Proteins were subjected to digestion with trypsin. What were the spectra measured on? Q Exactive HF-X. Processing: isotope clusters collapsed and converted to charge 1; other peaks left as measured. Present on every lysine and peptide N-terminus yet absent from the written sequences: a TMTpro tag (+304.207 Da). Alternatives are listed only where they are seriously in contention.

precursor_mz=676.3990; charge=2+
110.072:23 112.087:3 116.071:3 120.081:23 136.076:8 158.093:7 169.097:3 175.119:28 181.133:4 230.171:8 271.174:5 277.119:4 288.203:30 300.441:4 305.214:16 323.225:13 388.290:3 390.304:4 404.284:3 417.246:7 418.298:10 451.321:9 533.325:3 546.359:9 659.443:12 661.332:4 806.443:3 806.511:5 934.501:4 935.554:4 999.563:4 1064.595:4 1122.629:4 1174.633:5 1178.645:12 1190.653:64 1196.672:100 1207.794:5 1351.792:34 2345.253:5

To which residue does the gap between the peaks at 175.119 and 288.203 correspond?
A gap of 113.084 fits leucine or isoleucine (L/I), residue mass 113.084.

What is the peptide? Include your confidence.
1. LQLFEELR - near certain

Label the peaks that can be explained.
175.119  y1
288.203  y2
417.246  y3
806.443  y6
934.501  y7
418.298  b1
546.359  b2
659.443  b3
806.511  b4
935.554  b5
1064.595  b6
158.093  y1-NH3
271.174  y2-NH3
390.304  a1
1351.792  prec
112.087  imm R-NH3
120.081  imm F
305.214  cleaved tag

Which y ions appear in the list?
y1, y2, y3, y6 and y7.

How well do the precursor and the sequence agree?
Calculation gives m/z 676.3989, hence an error of +0.2 ppm.

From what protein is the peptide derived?
Pyruvate kinase PKM (PKM, P14618), residues 392 to 399.